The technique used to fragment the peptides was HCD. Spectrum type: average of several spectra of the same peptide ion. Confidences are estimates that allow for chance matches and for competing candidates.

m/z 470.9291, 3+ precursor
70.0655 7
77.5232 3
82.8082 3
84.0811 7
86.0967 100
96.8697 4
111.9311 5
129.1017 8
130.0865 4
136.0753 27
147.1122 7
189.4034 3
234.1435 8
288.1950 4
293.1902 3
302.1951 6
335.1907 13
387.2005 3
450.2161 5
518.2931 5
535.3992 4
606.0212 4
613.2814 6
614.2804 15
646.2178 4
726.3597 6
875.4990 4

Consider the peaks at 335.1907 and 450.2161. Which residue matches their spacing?
Delta = 115.0254; match: aspartate (D) (residue mass 115.0269).

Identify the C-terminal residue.
The residue is lysine (K).

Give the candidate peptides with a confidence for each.
* APK(hex)LLIYDTSK, 99%

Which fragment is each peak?
L/I immonium = 86.0967, Y immonium = 136.0753, y3 = 335.1907, y2 = 234.1435, y1-H2O = 129.1017, P immonium = 70.0655, K-NH3 immonium = 84.0811, y1 = 147.1122, y5 = 613.2814, y6 = 726.3597, y4 = 450.2161, y1-NH3 = 130.0865

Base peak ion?
m/z: 86.0967 | Ion: L/I immonium | Description: the immonium ion of leucine or isoleucine

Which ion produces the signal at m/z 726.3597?
The ion at m/z 726.3597 is y6, corresponding to the last 6 residues (IYDTSK), charge 1+.